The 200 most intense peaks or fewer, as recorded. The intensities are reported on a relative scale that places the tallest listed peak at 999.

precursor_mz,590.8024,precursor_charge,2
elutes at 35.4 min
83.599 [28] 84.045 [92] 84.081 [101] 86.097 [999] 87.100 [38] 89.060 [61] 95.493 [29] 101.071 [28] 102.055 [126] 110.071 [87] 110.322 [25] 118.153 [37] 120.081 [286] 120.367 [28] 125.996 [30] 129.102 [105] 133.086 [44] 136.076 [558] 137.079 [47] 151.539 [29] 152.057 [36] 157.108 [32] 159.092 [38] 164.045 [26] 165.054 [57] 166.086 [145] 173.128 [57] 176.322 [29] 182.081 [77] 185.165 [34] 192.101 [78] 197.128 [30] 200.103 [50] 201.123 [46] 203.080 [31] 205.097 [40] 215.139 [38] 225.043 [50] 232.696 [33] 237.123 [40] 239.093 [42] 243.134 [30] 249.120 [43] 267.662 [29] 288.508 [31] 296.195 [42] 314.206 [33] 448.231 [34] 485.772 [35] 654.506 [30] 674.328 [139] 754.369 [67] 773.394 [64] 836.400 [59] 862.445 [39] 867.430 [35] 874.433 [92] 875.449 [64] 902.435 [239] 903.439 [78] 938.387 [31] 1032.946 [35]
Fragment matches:
166.086  y1 +F
448.231  b3 +RQY
674.328  b5 +PE
773.394  b6 +V
902.435  b7 +E
215.139  internal EI-CO
243.134  internal EI
84.045  immonium E-H2O
86.097  immonium L/I
101.071  immonium Q
102.055  immonium E
120.081  immonium F
136.076  immonium Y
87.100  immonium L/I isotope
137.079  immonium Y isotope
903.439  b7 isotope
Peptide call: RQYPEVEIF
Confidence: 0.98
Modifications: none | Taxon: Homo sapiens | Neutral mass: 1179.590 Da

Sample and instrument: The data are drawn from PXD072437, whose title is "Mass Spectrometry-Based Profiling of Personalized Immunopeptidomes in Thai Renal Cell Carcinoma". The biological material was derived from Homo sapiens. The sample: material: kidney tumour tissue; clinical group: renal cell carcinoma; extract: HLA class I immunopeptides (W6/32 immunoprecipitation); fraction: 5. Enzyme field: none; sample not digested. For these measurements the instrument was Q Exactive HF.